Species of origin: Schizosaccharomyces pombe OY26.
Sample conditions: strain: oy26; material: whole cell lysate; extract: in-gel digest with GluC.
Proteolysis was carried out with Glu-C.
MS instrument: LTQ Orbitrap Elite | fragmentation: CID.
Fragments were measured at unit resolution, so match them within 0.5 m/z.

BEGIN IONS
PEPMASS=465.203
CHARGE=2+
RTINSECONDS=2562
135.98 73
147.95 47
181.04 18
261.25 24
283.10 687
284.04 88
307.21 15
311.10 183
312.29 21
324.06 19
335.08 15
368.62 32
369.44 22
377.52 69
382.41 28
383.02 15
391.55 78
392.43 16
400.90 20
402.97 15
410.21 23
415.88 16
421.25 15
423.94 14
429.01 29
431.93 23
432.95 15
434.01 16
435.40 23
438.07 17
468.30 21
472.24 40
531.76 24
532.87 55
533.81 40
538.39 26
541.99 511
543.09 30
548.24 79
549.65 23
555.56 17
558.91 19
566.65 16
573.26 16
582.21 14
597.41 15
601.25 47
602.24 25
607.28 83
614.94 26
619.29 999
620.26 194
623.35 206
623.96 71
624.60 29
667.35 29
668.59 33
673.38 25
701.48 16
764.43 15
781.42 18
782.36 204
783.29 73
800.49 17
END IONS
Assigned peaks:
y1: 147.95
y4: 548.24
y5: 619.29
b2: 311.10
b4: 538.39
b5: 667.35
y5-H2O: 601.25
a2: 283.10
y6 or b6: 782.36
y5 isotope: 620.26
First choice: FYAREDE (firm, 99%)
Modified residues: none
Calculated mass: 928.3927 Da
Bonds covered: 5 of 6
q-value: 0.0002
Protein: Putative oxidoreductase C1F5.03c (SPAC1F5.03c, Q10058)
Measured neutral mass: 928.391 Da
Residues the ladder does not order: F1-Y2